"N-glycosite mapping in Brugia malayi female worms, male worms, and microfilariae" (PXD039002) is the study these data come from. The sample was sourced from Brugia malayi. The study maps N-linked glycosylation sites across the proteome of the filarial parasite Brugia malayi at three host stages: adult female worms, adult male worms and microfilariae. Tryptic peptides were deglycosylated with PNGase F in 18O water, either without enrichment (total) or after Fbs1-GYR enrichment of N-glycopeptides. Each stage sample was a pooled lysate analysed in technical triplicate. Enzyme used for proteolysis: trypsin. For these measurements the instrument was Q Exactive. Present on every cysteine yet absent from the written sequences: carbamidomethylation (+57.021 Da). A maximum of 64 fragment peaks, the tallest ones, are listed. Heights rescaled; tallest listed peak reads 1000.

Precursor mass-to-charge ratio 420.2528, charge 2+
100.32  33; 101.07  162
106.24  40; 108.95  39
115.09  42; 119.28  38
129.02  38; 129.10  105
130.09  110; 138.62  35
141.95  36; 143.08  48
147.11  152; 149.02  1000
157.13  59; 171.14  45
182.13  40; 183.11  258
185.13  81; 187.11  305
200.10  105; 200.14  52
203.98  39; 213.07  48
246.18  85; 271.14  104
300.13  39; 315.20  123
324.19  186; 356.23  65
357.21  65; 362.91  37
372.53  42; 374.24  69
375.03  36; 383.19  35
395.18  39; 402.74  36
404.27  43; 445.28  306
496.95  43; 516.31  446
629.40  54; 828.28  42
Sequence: (-17.03)-QVLAAQVK (99%)
Molecular formula: C38H66N10O11
Theoretical neutral mass: 838.4913 Da
Precursor mass error: -0.2 ppm
Explained intensity: 48%
Backbone bonds with an ion: 6 of 7
Precursor neutral mass: 838.491 Da
Explained peaks:
101.07 Imm-Q
129.10 y(1)-H2O
130.09 y(1)-NH3
147.11 y(1)
183.11 a(2)
246.18 y(2)
271.14 internal-AAQ
315.20 y(6)(2+)
324.19 b(3)
356.23 y(3)-H2O
357.21 y(3)-NH3
374.24 y(3)
445.28 y(4)
516.31 y(5)
629.40 y(6)